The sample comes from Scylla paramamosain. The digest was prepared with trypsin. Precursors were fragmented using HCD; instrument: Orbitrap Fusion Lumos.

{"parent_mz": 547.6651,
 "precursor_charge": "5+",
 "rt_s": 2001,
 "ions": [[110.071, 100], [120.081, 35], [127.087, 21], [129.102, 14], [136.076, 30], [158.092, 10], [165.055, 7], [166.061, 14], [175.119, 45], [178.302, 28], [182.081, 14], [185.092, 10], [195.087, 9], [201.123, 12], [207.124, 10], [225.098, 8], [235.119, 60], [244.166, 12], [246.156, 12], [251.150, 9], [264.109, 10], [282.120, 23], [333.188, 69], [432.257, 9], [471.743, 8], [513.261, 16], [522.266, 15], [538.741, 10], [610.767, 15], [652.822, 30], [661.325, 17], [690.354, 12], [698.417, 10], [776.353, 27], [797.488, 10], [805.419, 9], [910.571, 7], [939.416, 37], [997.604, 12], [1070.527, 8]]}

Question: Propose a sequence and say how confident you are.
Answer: PHLEQLSHTFNPLSGHYDDGGVSAR [almost certain]

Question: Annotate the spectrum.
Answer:
m/z 110.07: imm(H)
m/z 120.08: imm(F)
m/z 136.08: imm(Y)
m/z 158.09: y1-NH3
m/z 175.12: y1
m/z 195.09: internal-GH
m/z 201.12: internal-LS
m/z 207.12: a2
m/z 225.10: internal-SH
m/z 235.12: b2
m/z 246.16: y2
m/z 251.15: internal-HL
m/z 264.11: internal-SGH-H2O
m/z 282.12: internal-SGH
m/z 333.19: y3
m/z 432.26: y4
m/z 471.74: b8++
m/z 513.26: b9-H2O++
m/z 522.27: b9++
m/z 538.74: y10++
m/z 610.77: y12++
m/z 652.82: b11++
m/z 661.33: y7
m/z 776.35: y8
m/z 805.42: b7
m/z 939.42: y9

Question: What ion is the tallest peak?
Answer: m/z 110.071: imm(H), the immonium ion of histidine.

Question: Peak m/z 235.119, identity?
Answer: It is b2 at m/z 235.119: the first 2 residues (PH), charge 1+.

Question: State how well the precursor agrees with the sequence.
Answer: The mass error is -0.2 ppm, as the calculated m/z is 547.6652.

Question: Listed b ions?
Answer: b2, b7, b8, b9 and b11.